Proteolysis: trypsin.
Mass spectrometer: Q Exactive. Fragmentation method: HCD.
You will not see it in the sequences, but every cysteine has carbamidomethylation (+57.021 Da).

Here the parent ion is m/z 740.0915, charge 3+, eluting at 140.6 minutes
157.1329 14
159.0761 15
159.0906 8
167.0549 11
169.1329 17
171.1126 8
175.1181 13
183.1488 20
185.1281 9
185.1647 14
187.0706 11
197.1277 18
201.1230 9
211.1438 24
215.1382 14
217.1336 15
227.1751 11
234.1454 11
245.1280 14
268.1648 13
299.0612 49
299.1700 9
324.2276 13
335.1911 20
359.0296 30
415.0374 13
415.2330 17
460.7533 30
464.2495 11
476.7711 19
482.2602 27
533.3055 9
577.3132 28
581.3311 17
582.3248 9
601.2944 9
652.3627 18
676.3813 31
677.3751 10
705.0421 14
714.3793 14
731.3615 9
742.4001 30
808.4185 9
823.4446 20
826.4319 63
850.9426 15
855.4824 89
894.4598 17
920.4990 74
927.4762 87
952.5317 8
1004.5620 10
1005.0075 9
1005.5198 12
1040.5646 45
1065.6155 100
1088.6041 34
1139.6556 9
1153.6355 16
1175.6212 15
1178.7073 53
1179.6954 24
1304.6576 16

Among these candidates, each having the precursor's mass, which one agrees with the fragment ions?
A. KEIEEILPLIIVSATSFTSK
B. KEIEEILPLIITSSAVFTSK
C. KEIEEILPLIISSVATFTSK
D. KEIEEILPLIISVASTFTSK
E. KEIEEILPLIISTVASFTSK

B, namely KEIEEILPLIITSSAVFTSK. How many b and y ions match? 14 for A, 17 for B, 14 for C, 14 for D and 14 for E.

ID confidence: firm, 99%
Annotation:
- y2, 234.1454
- y3, 335.1911
- y4, 482.2602
- y5, 581.3311
- y6, 652.3627
- y8, 826.4319
- y9, 927.4762
- y9^2, 464.2495
- y10, 1040.5646
- y11, 1153.6355
- b6, 742.4001
- b7, 855.4824
- b8, 952.5317
- b8^2, 476.7711
- b9, 1065.6155
- b9^2, 533.3055
- b10, 1178.7073
- y8-H2O, 808.4185
- internal SA, 159.0761
- internal AV, 171.1126
- internal LP-CO, 183.1488
- internal IT-H2O, 197.1277
- internal LP, 211.1438
- internal IT, 215.1382
- internal IL, 227.1751
- internal ILP, 324.2276
Further peaks fit a co-eluting peptide: GEPVAFITVESPAPFVTMGLR, charge 3, m/z 740.06; its peaks: y1 175.1181, b2 187.0706, y5 577.3132, b6 601.2944, y6 676.3813, b7 714.3793, y7 823.4446, y8 920.4990, y11 1175.6212